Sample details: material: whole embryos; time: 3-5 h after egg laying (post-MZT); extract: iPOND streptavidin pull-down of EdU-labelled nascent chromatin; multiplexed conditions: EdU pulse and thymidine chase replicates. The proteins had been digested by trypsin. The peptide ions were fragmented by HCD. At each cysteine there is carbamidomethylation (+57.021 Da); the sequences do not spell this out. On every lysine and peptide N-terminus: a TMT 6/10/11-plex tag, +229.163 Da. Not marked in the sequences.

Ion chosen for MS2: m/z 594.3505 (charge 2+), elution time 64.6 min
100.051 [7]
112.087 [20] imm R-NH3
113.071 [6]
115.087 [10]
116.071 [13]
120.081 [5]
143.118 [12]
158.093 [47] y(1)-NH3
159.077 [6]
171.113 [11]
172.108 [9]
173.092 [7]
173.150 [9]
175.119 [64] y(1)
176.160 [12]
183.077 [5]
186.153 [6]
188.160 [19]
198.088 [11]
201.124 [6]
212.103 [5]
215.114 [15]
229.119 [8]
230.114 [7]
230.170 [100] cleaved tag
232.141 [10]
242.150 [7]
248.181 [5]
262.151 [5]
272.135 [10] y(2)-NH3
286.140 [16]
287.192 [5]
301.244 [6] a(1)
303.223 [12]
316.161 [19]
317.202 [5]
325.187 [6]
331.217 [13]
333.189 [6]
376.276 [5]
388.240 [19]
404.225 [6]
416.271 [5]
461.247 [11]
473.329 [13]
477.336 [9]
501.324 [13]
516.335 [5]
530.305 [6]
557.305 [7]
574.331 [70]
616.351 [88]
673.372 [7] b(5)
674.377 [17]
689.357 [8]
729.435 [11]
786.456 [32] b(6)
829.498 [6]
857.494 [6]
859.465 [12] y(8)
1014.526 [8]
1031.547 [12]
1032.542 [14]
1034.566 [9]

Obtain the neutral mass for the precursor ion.
Multiplying (m/z − 1.00728) by 2 gives a neutral mass of 1186.686 Da.

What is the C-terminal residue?
The residue is arginine (R).

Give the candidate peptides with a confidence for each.
VGASEIINR, confident

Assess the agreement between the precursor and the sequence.
Error -0.7 ppm vs. calculated m/z 594.3509.

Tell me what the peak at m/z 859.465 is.
The peak at m/z 859.465 comes from y(8), that is, the last 8 residues (GASEIINR), charge 1+.

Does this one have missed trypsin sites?
No, none.